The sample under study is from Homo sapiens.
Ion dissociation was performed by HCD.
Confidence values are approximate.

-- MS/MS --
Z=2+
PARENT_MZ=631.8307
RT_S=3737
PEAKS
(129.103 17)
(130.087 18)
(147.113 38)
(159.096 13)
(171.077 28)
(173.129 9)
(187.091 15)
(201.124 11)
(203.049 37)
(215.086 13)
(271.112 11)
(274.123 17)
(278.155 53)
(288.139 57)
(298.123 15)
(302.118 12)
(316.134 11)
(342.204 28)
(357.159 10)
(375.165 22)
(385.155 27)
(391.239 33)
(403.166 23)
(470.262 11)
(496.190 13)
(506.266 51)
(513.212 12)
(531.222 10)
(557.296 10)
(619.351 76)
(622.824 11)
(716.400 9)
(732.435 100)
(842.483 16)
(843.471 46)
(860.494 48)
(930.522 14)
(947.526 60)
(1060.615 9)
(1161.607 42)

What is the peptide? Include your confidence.
* [+42.0106]-C[+57.0215]LSQLLDIMK (0.99)

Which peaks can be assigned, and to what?
732.435 -> y6, 619.351 -> y5, 947.526 -> y8, 288.139 -> a2, 278.155 -> y2, 506.266 -> y4, 860.494 -> y7, 843.471 -> y7-NH3, 147.113 -> y1, 203.049 -> b1, 391.239 -> y3, 342.204 -> int. LLD, 385.155 -> b3-H2O, 403.166 -> b3, 130.087 -> y1-NH3, 129.103 -> y1-H2O, 842.483 -> y7-H2O, 298.123 -> b2-H2O, 513.212 -> b4-H2O, 201.124 -> int. LS, 470.262 -> int. QLLD, 622.824 -> precursor-H2O^2+, 316.134 -> b2, 531.222 -> b4, 1060.615 -> y9, 173.129 -> int. LS-CO